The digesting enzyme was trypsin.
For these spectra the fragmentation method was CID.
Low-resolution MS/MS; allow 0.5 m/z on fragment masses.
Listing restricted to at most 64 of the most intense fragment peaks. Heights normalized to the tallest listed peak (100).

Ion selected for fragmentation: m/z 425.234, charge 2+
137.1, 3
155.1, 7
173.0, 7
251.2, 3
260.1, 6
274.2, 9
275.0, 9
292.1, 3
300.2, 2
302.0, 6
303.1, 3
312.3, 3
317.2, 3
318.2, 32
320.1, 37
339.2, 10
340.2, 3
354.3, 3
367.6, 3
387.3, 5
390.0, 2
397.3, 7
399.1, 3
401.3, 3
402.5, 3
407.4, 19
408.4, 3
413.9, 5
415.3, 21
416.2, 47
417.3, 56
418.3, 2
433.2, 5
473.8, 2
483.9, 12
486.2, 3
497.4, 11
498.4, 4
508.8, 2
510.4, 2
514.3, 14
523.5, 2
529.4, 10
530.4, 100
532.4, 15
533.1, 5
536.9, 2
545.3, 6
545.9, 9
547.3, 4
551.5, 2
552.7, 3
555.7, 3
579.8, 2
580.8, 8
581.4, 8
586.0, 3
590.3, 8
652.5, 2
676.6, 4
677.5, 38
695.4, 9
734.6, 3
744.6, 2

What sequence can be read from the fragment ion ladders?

The neutral mass of the precursor (m/z 425.234, 2+) is 848.453 Da.

y ladder, starting at 19.018 for water plus a proton, read from the C-terminus:
y2 318.2: +299.2 = a gap, perhaps L/I + W
y3 417.3: +99.1 = V
y4 530.4: +113.1 = L/I
y5 677.5: +147.1 = F
Subtracting the last y ion from MH+: 172.0 = a gap, perhaps A + T, or D + G

Here is the b series, read from the N-terminus and starting from a proton (1.007):
b2 173.0: +172.0 = a gap, perhaps A + T, or D + G
b3 320.1: +147.1 = F
b4 433.2: +113.1 = L/I
b5 532.4: +99.2 = V
b6 695.4: +163.0 = Y
End of the b ladder to MH+ - H2O: 136.1 = a gap (residues unknown)

What the steps support is [gap 172.0]FLVY[gap 136.1]; they leave the rest open. Read L as L or I.

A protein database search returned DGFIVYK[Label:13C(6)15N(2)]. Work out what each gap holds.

172.0 = DG (calculated 172.048)
136.1 = K[Label:13C(6)15N(2)] (calculated 136.109)
Total: 848.452 Da calculated, 848.453 Da from the precursor.

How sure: 99%
What each peak is: 137.1 is y1-H2O+, 173.0 is b2+, 292.1 is a3+, 302.0 is b3-H2O+, 318.2 is y2+, 320.1 is b3+, 339.2 is y5++, 415.3 is b4-H2O+, 416.2 is parent-H2O++, 417.3 is y3+, 418.3 is y3+ M+1, 433.2 is b4+, 514.3 is b5-H2O+, 530.4 is y4+, 532.4 is b5+, 677.5 is y5+, 695.4 is b6+